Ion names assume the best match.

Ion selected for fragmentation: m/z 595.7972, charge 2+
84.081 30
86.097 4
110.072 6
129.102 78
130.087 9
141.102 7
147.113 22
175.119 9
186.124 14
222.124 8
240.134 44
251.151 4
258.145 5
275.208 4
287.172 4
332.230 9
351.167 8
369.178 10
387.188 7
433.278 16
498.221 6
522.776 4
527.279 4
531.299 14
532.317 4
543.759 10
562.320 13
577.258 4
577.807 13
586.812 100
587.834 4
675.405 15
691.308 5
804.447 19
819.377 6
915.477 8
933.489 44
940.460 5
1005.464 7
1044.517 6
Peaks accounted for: 147.11 y1 | 275.21 y2 | 332.23 y3 | 819.38 y7 | 1005.46 y8 | 186.12 b1 | 129.10 y1-H2O | 130.09 y1-NH3 | 84.08 imm K-NH3
Rank 1: [+57.0215]-KWQDEDGKK
Match probability: 40%
Precursor neutral mass: 1189.580 Da

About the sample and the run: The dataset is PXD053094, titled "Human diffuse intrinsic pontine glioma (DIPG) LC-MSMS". Organism of origin: Homo sapiens. Recorded for this sample: material: anti-Flag immunoprecipitate from whole-cell lysate; extract: Flag affinity pull-down, SDS-PAGE gel bands. Digestion of the proteins employed trypsin. Instrument: Q Exactive HF (fragmentation by HCD).